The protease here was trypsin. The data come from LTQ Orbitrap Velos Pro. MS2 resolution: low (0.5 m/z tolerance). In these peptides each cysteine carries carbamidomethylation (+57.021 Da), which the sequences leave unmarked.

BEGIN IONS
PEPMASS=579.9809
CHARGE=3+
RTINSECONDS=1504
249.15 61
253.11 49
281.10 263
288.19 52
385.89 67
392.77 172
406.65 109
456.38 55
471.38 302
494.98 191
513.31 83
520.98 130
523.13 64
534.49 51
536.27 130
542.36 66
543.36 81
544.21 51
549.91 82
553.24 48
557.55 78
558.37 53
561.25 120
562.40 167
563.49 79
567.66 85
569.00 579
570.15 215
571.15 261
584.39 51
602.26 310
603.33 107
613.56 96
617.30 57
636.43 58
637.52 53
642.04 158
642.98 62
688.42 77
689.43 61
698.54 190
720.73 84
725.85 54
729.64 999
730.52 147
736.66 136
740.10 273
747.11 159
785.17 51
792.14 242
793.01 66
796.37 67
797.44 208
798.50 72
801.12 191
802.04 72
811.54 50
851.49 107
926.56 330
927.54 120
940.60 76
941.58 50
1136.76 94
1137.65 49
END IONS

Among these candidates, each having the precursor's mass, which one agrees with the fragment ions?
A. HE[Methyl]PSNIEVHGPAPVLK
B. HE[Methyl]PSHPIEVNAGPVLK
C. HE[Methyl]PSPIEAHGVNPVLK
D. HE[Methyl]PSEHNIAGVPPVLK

Answer: B

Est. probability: 90%
Labelled peaks: 456.38 [y(4)] | 513.31 [y(5)] | 584.39 [y(6)] | 698.54 [y(7)] | 797.44 [y(8)] | 926.56 [y(9)] | 1136.76 [y(11)] | 569.00 [y(11)^2] | 729.64 [y(14)^2] | 801.12 [y(15)^2] | 281.10 [b(2)] | 602.26 [b(5)] | 406.65 [b(7)^2] | 471.38 [b(8)^2] | 520.98 [b(9)^2] | 613.56 [b(11)^2] | 642.04 [b(12)^2] | 740.10 [b(14)^2] | 796.37 [b(15)^2] | 792.14 [y(15)-H2O^2] | 253.11 [a(2)] | 603.33 [b(5) isotope] | 798.50 [y(8) isotope] | 927.54 [y(9) isotope] | 1137.65 [y(11) isotope]